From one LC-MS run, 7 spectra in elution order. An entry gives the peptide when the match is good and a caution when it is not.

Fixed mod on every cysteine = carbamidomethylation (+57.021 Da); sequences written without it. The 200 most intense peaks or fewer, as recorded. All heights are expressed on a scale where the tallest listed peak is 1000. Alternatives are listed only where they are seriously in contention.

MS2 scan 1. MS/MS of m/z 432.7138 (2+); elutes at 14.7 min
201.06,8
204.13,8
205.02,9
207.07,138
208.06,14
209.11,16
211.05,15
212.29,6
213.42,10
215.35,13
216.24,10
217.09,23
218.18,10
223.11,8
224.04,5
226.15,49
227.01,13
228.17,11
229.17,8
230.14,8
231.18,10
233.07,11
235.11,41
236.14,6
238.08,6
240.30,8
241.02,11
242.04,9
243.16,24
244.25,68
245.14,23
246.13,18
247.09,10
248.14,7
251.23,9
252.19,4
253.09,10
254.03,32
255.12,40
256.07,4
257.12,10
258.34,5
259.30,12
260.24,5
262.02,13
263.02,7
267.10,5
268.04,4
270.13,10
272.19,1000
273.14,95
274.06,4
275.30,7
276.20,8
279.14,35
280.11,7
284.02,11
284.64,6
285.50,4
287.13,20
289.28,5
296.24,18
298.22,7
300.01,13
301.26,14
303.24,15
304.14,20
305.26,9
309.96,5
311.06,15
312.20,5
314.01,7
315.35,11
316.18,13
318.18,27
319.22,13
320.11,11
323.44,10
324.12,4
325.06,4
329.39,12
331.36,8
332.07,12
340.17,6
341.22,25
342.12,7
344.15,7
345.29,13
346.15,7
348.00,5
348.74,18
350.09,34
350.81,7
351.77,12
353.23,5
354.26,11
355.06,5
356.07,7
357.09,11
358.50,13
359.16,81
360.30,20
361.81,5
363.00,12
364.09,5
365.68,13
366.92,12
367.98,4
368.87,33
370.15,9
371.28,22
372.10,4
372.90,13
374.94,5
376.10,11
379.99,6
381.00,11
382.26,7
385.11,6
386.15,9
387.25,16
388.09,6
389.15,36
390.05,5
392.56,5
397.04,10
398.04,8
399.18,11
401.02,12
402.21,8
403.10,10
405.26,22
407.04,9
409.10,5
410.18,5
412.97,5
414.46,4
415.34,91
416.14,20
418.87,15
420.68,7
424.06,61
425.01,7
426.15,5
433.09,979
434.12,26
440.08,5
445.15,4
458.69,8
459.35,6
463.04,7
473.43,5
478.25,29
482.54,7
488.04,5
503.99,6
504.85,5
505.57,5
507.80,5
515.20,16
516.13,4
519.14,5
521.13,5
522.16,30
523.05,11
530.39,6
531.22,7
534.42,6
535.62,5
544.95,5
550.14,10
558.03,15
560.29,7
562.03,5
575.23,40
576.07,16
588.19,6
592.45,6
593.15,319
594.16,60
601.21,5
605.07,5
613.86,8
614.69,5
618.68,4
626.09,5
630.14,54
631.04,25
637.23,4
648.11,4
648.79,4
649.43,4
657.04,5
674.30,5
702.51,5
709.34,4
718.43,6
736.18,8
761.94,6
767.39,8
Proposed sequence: AYDKDPR 85%; alternatively anything else 15%
Chemical formula: C37H57N11O13 | Cleavages seen: 4 of 6 | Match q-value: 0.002 | Species: Bacillus subtilis
Annotation: 207.07 [a2], 217.09 [b2-H2O], 235.11 [b2], 255.12 [y2-NH3], 272.19 [y2], 350.09 [b3], 478.25 [b4], 575.23 [b5-H2O], 576.07 [b5-H2O M+1], 593.15 [b5], 594.16 [b5 M+1]

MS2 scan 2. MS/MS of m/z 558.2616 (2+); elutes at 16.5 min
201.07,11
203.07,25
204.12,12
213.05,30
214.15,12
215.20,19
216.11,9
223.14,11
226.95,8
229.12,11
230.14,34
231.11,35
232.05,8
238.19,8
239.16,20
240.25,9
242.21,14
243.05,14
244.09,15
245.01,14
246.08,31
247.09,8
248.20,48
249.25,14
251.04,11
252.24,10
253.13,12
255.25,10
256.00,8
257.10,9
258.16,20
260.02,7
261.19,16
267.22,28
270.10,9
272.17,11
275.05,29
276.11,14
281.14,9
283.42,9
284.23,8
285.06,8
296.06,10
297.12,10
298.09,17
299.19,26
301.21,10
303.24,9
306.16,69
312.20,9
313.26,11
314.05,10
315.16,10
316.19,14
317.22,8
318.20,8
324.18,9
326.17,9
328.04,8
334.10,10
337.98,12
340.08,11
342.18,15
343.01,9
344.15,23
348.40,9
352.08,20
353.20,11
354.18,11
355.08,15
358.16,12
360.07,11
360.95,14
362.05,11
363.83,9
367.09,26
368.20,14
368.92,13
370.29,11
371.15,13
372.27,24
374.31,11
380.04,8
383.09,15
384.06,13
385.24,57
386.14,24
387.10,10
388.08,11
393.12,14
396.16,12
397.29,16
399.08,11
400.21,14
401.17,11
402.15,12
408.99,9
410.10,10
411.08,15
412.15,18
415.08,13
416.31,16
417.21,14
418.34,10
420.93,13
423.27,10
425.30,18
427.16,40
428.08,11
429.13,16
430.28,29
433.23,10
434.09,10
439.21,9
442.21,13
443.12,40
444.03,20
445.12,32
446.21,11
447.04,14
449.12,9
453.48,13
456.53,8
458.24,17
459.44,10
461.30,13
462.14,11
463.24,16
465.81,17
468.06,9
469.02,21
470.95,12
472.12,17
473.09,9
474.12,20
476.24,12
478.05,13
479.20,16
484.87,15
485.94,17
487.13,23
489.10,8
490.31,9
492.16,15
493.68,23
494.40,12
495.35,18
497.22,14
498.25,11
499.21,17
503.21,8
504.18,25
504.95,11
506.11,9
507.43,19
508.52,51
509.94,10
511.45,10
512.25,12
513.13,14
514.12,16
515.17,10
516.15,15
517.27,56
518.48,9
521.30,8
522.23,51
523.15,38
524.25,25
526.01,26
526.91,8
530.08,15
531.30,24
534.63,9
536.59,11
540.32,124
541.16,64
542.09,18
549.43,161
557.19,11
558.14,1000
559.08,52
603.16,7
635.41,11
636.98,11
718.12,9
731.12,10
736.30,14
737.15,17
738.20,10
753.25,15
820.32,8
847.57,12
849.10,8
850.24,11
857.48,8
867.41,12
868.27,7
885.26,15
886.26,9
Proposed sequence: unknown

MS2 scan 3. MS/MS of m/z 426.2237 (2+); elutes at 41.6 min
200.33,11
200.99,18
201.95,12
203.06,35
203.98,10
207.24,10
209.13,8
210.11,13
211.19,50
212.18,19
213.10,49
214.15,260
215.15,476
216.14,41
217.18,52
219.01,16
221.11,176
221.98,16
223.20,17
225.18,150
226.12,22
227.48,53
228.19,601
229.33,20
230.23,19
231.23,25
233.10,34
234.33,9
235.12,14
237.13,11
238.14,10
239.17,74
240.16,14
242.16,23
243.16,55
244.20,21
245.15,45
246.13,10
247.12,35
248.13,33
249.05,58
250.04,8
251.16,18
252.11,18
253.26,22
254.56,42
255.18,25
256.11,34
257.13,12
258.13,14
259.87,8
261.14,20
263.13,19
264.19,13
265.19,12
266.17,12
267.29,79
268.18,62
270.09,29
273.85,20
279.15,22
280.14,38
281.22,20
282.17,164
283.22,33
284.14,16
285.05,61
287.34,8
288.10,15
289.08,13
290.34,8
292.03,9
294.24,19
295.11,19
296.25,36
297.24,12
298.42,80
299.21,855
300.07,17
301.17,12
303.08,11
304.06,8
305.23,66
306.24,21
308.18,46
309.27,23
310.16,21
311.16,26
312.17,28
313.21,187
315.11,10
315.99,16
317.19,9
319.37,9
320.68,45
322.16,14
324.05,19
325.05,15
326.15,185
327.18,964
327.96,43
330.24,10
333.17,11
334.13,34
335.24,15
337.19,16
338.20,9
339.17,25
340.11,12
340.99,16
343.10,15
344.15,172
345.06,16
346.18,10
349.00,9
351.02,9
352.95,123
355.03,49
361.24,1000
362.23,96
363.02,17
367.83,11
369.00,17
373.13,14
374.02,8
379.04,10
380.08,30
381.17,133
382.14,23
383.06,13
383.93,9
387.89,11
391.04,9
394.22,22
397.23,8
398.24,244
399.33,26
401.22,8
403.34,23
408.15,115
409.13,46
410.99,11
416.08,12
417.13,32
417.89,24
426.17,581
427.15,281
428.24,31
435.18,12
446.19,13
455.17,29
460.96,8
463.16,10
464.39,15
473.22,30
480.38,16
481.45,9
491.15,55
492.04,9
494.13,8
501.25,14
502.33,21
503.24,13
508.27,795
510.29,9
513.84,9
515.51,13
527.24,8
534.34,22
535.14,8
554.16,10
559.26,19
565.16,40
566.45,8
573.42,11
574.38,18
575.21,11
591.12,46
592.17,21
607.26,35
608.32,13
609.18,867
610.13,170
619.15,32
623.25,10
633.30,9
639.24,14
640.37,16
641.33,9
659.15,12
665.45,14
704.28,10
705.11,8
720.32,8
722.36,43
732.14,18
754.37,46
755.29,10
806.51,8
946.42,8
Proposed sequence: unidentified

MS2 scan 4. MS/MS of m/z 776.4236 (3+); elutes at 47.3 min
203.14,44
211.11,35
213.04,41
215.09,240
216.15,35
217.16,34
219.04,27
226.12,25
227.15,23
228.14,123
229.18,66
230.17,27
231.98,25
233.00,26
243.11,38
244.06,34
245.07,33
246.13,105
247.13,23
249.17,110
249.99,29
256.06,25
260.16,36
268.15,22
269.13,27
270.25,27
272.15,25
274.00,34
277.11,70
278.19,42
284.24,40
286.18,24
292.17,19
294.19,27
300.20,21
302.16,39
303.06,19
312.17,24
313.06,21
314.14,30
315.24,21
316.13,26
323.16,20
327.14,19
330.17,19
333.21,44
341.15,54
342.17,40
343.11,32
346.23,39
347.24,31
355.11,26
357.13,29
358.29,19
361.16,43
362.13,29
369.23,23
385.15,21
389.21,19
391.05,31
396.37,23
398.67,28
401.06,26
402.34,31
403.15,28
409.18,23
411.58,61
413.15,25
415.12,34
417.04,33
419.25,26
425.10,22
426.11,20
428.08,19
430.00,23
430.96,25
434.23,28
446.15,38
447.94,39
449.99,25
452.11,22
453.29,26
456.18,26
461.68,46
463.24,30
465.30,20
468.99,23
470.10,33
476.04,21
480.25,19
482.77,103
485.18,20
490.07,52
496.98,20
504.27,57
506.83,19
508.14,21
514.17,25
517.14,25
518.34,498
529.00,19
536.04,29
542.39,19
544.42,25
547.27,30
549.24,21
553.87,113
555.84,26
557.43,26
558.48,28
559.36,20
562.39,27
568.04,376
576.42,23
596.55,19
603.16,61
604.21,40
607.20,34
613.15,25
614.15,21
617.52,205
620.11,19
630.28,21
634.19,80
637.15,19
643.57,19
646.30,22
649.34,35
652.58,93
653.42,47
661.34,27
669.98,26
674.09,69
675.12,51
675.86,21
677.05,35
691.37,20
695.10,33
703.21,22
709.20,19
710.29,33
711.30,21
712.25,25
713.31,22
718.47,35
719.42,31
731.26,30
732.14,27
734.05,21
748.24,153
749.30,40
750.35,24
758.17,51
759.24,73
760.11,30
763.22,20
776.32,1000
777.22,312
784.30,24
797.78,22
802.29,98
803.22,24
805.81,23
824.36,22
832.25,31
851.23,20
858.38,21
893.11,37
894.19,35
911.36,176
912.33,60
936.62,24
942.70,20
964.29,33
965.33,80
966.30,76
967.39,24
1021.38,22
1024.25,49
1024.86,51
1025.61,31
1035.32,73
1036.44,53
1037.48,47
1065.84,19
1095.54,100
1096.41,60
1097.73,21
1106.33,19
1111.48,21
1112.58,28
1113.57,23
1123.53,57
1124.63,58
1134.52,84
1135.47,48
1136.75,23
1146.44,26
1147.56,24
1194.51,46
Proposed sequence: no peptide assigned

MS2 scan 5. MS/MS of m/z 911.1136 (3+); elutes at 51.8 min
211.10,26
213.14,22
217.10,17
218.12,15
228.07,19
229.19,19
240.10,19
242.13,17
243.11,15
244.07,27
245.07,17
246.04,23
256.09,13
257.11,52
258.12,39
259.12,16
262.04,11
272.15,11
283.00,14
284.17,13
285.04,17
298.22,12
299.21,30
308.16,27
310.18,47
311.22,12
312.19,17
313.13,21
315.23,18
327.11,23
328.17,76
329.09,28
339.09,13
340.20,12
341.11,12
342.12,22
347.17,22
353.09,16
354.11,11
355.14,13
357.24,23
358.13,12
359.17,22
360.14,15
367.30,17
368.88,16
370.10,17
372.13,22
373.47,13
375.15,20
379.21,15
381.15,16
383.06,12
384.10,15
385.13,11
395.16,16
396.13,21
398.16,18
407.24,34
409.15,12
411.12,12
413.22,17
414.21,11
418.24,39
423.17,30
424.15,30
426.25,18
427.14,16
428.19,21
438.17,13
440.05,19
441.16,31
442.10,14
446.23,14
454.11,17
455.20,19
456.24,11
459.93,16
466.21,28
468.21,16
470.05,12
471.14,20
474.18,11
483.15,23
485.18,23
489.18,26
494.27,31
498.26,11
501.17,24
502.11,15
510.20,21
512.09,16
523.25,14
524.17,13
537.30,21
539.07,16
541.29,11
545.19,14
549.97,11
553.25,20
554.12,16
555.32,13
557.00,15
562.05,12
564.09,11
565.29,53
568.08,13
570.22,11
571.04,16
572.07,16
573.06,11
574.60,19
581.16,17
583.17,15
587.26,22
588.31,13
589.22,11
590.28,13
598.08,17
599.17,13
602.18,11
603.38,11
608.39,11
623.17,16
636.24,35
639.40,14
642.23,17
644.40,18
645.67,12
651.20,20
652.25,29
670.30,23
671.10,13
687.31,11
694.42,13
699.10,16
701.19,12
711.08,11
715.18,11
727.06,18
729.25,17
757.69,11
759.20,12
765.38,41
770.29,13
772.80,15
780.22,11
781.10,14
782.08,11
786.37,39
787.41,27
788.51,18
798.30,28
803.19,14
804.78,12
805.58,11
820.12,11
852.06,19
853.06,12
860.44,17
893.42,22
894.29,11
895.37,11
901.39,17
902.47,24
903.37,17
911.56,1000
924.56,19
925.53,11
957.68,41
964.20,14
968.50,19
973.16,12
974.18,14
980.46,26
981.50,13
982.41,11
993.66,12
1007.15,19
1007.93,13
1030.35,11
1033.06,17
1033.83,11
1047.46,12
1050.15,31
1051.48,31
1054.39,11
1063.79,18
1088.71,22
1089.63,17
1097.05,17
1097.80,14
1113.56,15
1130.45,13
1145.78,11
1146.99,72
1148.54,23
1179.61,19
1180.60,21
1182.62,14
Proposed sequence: no confident match

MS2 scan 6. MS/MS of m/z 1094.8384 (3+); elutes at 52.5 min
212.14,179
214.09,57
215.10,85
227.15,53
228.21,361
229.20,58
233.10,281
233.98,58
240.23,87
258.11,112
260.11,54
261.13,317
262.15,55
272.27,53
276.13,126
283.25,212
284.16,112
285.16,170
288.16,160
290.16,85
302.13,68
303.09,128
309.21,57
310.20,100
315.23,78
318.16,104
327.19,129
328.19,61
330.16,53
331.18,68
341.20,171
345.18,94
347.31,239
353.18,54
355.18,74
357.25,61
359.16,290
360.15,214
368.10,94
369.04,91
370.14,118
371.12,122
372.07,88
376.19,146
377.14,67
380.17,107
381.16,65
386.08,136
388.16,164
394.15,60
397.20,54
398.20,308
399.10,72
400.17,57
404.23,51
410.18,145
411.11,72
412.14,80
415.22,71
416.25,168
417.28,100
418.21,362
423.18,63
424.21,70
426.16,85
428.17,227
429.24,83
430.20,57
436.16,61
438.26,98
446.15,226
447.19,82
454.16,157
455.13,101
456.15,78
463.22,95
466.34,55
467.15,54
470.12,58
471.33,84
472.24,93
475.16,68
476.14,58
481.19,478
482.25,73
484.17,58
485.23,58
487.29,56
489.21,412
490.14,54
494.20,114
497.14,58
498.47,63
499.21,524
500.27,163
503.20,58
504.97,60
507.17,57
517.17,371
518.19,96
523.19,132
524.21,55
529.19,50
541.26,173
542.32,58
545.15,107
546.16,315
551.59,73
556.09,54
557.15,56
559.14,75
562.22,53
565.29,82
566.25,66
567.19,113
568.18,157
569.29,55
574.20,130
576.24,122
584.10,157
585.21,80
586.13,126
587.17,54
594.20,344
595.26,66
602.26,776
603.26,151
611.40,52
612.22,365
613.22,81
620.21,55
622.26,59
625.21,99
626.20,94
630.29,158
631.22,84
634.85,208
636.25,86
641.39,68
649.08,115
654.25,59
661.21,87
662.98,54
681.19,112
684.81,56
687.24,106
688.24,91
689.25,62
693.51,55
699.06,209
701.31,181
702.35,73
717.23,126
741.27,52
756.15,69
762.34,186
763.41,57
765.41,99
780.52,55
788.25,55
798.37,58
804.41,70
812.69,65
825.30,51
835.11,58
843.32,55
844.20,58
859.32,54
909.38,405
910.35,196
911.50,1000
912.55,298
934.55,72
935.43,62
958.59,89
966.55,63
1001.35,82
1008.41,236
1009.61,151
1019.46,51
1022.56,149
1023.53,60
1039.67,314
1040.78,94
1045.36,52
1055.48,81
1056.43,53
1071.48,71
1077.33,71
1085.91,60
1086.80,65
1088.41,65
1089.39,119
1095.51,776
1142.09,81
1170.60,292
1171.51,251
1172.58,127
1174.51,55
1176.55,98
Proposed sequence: AGVMWQDGSRNPNPNADGFPYVFTDEELR 99%
Chemical formula: C144H208N40O47S | Cleavages seen: 13 of 28 | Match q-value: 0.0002 | Species: Bacillus subtilis
Annotation: 228.21 [b3], 288.16 [y2], 359.16 [b4], 517.17 [a5], 545.15 [b5], 546.16 [y4], 602.26 [b11^2], 661.21 [y5], 762.34 [y6], 763.41 [y6 M+1], 788.25 [b7], 909.38 [y7], 910.35 [y7 M+1], 1008.41 [y8], 1088.41 [b10], 1171.51 [y9], 1172.58 [y9 M+1]

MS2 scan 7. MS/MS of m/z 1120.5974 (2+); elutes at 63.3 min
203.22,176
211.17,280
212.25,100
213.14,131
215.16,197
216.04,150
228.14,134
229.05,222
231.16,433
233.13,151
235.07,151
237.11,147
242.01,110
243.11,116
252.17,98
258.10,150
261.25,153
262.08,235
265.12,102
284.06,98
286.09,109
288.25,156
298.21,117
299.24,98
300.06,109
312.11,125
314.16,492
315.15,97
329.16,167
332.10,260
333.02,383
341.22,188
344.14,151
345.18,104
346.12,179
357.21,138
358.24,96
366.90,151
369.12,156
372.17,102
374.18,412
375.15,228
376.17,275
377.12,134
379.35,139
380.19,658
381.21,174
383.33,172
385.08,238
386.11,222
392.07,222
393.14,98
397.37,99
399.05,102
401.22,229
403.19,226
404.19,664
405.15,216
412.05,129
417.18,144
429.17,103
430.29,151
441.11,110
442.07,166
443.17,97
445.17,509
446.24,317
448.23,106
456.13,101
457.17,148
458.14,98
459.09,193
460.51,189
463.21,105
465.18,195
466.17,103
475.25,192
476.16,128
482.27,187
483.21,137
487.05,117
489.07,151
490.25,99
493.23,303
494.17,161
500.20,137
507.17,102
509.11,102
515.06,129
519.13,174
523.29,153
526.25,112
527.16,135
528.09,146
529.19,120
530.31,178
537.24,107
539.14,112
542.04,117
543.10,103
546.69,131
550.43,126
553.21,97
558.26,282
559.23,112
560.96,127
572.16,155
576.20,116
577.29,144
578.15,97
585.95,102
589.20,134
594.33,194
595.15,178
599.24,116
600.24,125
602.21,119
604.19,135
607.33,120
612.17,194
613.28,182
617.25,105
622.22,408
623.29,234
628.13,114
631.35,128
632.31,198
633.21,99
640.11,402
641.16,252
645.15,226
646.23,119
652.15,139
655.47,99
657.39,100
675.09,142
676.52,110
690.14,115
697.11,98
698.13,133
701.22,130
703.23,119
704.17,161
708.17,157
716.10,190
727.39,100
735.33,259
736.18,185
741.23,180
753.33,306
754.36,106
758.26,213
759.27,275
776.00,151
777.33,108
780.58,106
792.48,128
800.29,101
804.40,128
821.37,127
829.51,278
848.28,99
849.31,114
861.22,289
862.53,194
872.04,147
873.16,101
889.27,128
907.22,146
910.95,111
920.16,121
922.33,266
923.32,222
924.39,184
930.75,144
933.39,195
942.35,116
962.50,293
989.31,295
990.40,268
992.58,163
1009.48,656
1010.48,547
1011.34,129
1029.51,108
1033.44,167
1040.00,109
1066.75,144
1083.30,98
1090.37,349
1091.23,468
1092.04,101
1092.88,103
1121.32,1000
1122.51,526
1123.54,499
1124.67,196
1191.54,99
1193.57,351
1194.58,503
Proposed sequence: TETAPLYALSAISYQTELLR 99%
Chemical formula: C101H162N24O33 | Cleavages seen: 12 of 19 | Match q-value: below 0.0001 | Species: Bacillus subtilis
Annotation: 231.16 [b2], 288.25 [y2], 314.16 [b3-H2O], 332.10 [b3], 385.08 [b4-H2O], 401.22 [y3], 403.19 [b4], 482.27 [b5-H2O], 500.20 [b5], 530.31 [y4], 631.35 [y5], 758.26 [b7-H2O], 759.27 [y6], 922.33 [y7], 942.35 [b9-H2O], 1009.48 [y8], 1029.51 [b10-H2O], 1193.57 [y10]

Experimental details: In terms of species, the sample is from Bacillus subtilis subsp. subtilis NCIB 3610 = ATCC 6051 = DSM 10. Conditions of this sample: strain: NCIB 3610; material: pellicle biofilm cells; time: 28 h. Digestion was done with trypsin. Note that fragmentation was by HCD. MS2 resolution: low (0.5 m/z tolerance).